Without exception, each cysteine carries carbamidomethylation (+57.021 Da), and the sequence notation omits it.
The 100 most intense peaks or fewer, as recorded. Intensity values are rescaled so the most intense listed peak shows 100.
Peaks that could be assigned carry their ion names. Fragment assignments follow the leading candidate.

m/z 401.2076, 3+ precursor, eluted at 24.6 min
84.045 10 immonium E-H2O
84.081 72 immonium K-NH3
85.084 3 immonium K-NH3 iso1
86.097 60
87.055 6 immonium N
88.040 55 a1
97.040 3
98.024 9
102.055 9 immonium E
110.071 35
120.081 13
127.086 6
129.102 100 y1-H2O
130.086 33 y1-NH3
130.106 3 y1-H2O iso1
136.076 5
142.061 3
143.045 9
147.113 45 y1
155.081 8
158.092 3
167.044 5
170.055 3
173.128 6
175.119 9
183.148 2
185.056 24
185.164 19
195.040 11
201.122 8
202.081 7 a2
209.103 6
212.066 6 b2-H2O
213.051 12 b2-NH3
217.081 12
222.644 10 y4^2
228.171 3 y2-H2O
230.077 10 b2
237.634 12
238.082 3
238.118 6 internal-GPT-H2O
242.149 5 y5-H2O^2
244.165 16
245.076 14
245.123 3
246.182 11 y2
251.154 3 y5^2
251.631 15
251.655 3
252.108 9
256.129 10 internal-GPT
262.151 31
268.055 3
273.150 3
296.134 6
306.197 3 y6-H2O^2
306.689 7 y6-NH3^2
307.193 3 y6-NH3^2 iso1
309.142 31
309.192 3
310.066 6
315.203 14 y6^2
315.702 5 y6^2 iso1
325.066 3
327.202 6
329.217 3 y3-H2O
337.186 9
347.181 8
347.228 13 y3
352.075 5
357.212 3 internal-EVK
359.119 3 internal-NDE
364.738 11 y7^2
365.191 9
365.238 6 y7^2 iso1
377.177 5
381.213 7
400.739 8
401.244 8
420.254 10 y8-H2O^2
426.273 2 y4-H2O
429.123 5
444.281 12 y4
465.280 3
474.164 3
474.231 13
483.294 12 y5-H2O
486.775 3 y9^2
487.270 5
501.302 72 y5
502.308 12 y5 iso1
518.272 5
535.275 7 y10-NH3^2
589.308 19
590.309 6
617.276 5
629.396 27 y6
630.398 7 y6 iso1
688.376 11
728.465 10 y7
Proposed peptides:
  DNDEVKGPTVK	very strong
Molecular formula: C50H84N14O20 | Precursor error: +1.9 ppm | Intensity explained: 54% | Organism: Mytilus edulis | Measured neutral mass: 1200.601 Da | Order not fixed by the main ion series: D1-N2, D3-E4

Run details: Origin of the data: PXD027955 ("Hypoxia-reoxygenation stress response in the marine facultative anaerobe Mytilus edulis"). Organism(s): Mytilus edulis. Conditions of this sample: material: digestive gland mitochondria; extract: phosphoprotein enrichment; treatment: normoxic control. Protein cleavage by trypsin. Run on Q Exactive.